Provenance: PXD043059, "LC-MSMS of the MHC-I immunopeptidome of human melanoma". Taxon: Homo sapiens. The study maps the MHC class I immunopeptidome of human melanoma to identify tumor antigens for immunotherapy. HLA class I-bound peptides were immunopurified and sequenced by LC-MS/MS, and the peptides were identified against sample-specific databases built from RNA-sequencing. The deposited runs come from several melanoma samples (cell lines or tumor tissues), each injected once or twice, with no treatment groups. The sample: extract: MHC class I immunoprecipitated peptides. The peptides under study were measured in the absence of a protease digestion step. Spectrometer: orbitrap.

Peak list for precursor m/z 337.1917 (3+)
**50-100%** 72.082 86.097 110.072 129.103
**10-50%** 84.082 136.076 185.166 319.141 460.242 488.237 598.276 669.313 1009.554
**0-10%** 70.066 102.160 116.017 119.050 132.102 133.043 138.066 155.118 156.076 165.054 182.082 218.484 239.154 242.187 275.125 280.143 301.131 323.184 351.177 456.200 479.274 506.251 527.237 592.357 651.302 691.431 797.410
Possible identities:
#1 VLKAAAHHY (0.99)
Modifications: none; Calculated mass: 1008.5505 Da; Share of listed intensity explained: 73%; Protein match: NADH dehydrogenase [ubiquinone] 1 alpha subcomplex subunit 8 (NDUFA8, P51970); Organism: Homo sapiens; Stretches of unproven order: V1-L2
Fragment assignments: immonium V = 72.082, immonium K-NH3 = 84.082, immonium L/I = 86.097, immonium H = 110.072, immonium Y = 136.076, y1 = 182.082, a2 = 185.166, internal-LK = 242.187, internal-HH = 275.125, internal-AAH = 280.143, y2-H2O = 301.131, y2 = 319.141, internal-AAAH = 351.177, y3 = 456.200, y4 = 527.237, y5 = 598.276, y6 = 669.313, b7 = 691.431, y7 = 797.410, precursor = 1009.554